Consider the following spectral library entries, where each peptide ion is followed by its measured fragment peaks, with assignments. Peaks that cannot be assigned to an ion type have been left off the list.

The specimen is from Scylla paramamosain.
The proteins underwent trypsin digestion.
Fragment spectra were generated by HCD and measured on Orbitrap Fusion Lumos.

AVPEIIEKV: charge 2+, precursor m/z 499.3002
143.118 100 = a2
340.187 85 = int PEI
171.113 53 = b2
268.166 46 = b3
246.181 35 = y2
453.271 20 = int PEII
601.391 19 = y5
414.247 18 = y7++
375.224 17 = y3
582.313 15 = int PEIIE
730.434 15 = y6
488.307 15 = y4
357.213 13 = y3-H2O
827.487 13 = y7
356.218 10 = int EII
240.171 7 = a3
712.424 6 = y6-H2O
118.086 6 = y1
710.408 5 = int PEIIEK
229.155 5 = y2-NH3
250.155 5 = b3-H2O
371.228 4 = int IEK
102.055 4 = immonium E
485.260 4 = int EIIE
338.207 4 = int EII-H2O
Reliability: 0.99

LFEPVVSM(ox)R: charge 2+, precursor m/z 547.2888
640.377 100 = y6-CH4SO
233.165 66 = a2
120.081 52 = immonium F
769.420 30 = y7-CH4SO
704.375 27 = y6
175.119 24 = y1
261.160 23 = b2
508.254 18 = y4
444.257 16 = y4-CH4SO
409.186 14 = y3
345.188 13 = y3-CH4SO
543.324 11 = y5-CH4SO
916.488 9 = y8-CH4SO
607.323 8 = y5
352.691 7 = y6++
833.417 7 = y7
102.055 5 = immonium E
158.092 5 = y1-NH3
296.197 3 = int PVV
320.693 3 = y6-CH4SO++
112.087 2 = immonium R-NH3
Reliability: 0.99

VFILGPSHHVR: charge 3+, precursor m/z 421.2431
120.081 100 = immonium F
110.071 71 = immonium H
175.119 66 = y1
789.411 46 = y7
219.149 42 = a2
411.246 30 = y3
395.209 30 = y7++
635.337 25 = y5
199.180 25 = int IL-CO
233.165 20 = int FI-CO
127.087 20 = int GP-CO
902.495 19 = y8
366.699 19 = y6++
247.144 19 = b2
548.304 18 = y4
274.656 18 = y4++
732.390 16 = y6
274.187 13 = y2
158.092 12 = y1-NH3
143.118 9 = int LG-CO
155.082 8 = int GP
394.220 7 = y3-NH3
227.175 7 = int IL
237.134 6 = int HV
261.160 6 = int FI
318.172 6 = y5++
157.097 5 = int PS-CO
112.087 5 = immonium R-NH3
772.385 5 = y7-NH3
275.125 5 = int HH
171.113 5 = int LG
617.327 4 = y5-H2O
451.751 4 = y8++
209.140 4 = int HV-CO
185.092 4 = int PS
309.167 3 = y5-H2O++
225.098 3 = int SH
379.173 3 = int GPSH
Reliability: 0.99

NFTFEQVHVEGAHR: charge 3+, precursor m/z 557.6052
120.081 100 = immonium F
805.405 51 = y7
234.124 47 = a2
175.119 38 = y1
110.071 37 = immonium H
668.349 36 = y6
569.278 36 = y5
440.236 24 = y4
904.474 18 = y8
403.207 16 = y7++
262.119 10 = b2
245.092 10 = b2-NH3
405.177 9 = int FEQ
258.108 9 = int EGA
1032.532 8 = y9
101.071 8 = immonium Q
240.098 6 = int EGA-H2O
788.381 6 = y7-NH3
494.237 6 = int EQVH
1161.573 5 = y10
378.165 5 = int TFE
581.292 4 = y10++
508.261 4 = y9-NH3++
102.055 4 = immonium E
312.178 4 = y2
Reliability: 0.99

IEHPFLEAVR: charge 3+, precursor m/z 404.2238
175.119 100 = y1
110.071 96 = immonium H
831.471 70 = y7
345.224 56 = y3
474.266 51 = y4
267.109 50 = int EH
120.081 49 = immonium F
249.098 47 = int EH-H2O
380.192 41 = b3
217.133 39 = int PF-CO
587.350 28 = y5
245.128 28 = int PF
158.092 25 = y1-NH3
734.418 21 = y6
235.119 20 = int HP
294.181 19 = y5++
257.160 18 = y2-NH3
456.256 17 = y4-H2O
274.187 17 = y2
102.055 16 = immonium E
143.118 14 = int AV-CO
215.139 14 = a2
239.114 11 = int EH-CO
362.182 11 = b3-H2O
243.134 11 = b2
201.087 10 = int EA
171.113 10 = int AV
358.212 10 = int PFL
596.318 9 = a5
328.198 9 = y3-NH3
624.313 9 = b5
112.087 8 = immonium R-NH3
233.165 8 = int FL-CO
314.171 8 = int LEA
382.187 7 = int HPF
487.254 7 = int PFLE
813.461 7 = y7-H2O
558.291 5 = int PFLEA
173.092 5 = int EA-CO
261.160 4 = int FL
364.161 4 = int EHP
814.445 4 = y7-NH3
477.244 4 = b4
457.238 4 = y4-NH3
183.076 4 = int EA-H2O
Reliability: 0.99

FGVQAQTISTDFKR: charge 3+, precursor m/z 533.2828
120.081 100 = immonium F
753.388 88 = y6
175.119 49 = y1
967.520 32 = y8
129.102 30 = int GV-CO
450.282 29 = y3
866.472 27 = y7
205.097 24 = b2
666.357 19 = y5
101.071 15 = immonium Q
200.103 13 = int QA
565.309 12 = y4
304.162 12 = b3
1095.580 11 = y9
1166.616 11 = y10
187.144 10 = int TI-CO
177.102 10 = a2
201.123 9 = int IS
228.134 8 = int VQ
285.155 7 = int GVQ
283.140 7 = int AQT-H2O
158.092 7 = y1-NH3
217.082 7 = int TD
173.128 6 = int IS-CO
197.128 6 = int TI-H2O
638.835 6 = y11-H2O++
157.097 6 = int GV
215.139 5 = int TI
736.360 5 = y6-NH3
1078.554 5 = y9-NH3
301.151 5 = int AQT
356.193 5 = int GVQA
735.379 5 = y6-H2O
432.224 5 = b4
276.171 5 = a3
303.214 5 = y2
172.108 5 = int QA-CO
377.198 5 = y6++
304.114 4 = int STD
503.261 4 = b5
328.162 4 = int QAQ
183.113 4 = int IS-H2O
199.071 4 = int TD-H2O
200.139 4 = int VQ-CO
286.187 4 = y2-NH3
717.367 3 = y13-NH3++
433.255 3 = y3-NH3
Reliability: 0.99